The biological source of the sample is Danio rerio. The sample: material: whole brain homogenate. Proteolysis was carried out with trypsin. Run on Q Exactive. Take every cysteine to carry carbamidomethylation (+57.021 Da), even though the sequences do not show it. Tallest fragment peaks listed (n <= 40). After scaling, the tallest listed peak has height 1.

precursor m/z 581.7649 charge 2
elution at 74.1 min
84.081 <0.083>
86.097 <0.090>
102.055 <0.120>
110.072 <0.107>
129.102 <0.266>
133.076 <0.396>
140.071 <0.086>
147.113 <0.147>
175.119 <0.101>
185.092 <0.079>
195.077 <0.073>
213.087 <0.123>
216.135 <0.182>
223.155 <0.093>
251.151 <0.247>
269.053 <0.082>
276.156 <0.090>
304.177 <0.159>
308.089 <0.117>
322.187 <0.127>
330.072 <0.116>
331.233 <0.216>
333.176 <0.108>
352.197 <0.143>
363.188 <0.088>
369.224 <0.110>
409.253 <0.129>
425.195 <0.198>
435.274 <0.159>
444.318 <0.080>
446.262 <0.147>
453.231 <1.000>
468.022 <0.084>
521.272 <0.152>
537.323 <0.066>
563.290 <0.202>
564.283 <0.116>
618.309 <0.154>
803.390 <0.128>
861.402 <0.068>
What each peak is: [(147.113, "y1"), (276.156, "y2"), (333.176, "y3"), (446.262, "y4"), (618.309, "y6"), (803.390, "y8"), (129.102, "y1-H2O"), (213.087, "b2-H2O"), (102.055, "a1"), (84.081, "imm K-NH3"), (86.097, "imm L/I")]
Ranked matches: {"ETEGQGDLGEK": "99%"}
PTMs: none
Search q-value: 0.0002
Protein match: Kinesin light chain (klc1a, A0A8M2B3J0)
Location: 13-23
Neutral mass: 1161.515 Da
Residues whose order the peaks leave open: E1-E3, G4-Q5, G6-D7